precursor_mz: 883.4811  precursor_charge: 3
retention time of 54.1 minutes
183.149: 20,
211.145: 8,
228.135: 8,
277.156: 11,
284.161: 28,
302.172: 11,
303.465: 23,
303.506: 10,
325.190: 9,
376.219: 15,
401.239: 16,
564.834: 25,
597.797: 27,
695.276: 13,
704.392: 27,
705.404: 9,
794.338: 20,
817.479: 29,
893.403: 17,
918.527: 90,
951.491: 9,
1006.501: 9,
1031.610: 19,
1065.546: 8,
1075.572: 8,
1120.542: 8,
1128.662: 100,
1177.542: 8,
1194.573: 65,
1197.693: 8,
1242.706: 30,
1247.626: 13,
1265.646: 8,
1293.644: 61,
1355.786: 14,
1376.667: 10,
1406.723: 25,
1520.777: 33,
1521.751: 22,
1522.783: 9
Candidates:
1. STLVVAEHNNEVLNPITLNTISAAK | 99%
Mods: none
Monoisotopic mass: 2647.4181 Da
Error: +1.3 ppm
Matched intensity: 78%
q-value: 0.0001
Residues the ladder does not order: S1-L3, V5-N9, N10-E11, N19-I21, S22-K25
Annotation:
183.149: 20 <PI-CO internal>,
211.145: 8 <PI internal>,
228.135: 8 <LN internal>,
277.156: 11 <unassigned>,
284.161: 28 <b3-H2O>,
302.172: 11 <b3>,
303.465: 23 <unassigned>,
303.506: 10 <unassigned>,
325.190: 9 <LNP internal>,
376.219: 15 <y4>,
401.239: 16 <b4>,
564.834: 25 <y11^2>,
597.797: 27 <b11^2>,
695.276: 13 <unassigned>,
704.392: 27 <y7>,
705.404: 9 <unassigned>,
794.338: 20 <unassigned>,
817.479: 29 <y8>,
893.403: 17 <unassigned>,
918.527: 90 <y9>,
951.491: 9 <b9>,
1006.501: 9 <unassigned>,
1031.610: 19 <y10>,
1065.546: 8 <unassigned>,
1075.572: 8 <unassigned>,
1120.542: 8 <unassigned>,
1128.662: 100 <y11>,
1177.542: 8 <b11-NH3>,
1194.573: 65 <b11>,
1197.693: 8 <unassigned>,
1242.706: 30 <y12>,
1247.626: 13 <unassigned>,
1265.646: 8 <a12>,
1293.644: 61 <b12>,
1355.786: 14 <y13>,
1376.667: 10 <unassigned>,
1406.723: 25 <b13>,
1520.777: 33 <b14>,
1521.751: 22 <unassigned>,
1522.783: 9 <unassigned>

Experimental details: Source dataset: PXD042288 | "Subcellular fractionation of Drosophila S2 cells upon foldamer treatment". Organism of origin: Drosophila melanogaster. Recorded for this sample: material: cultured cells; medium: Schneider's Drosophila medium; time: 48 h. The proteins had been digested by trypsin. Mass spectrometer: Q Exactive HF. Fragmentation method: HCD.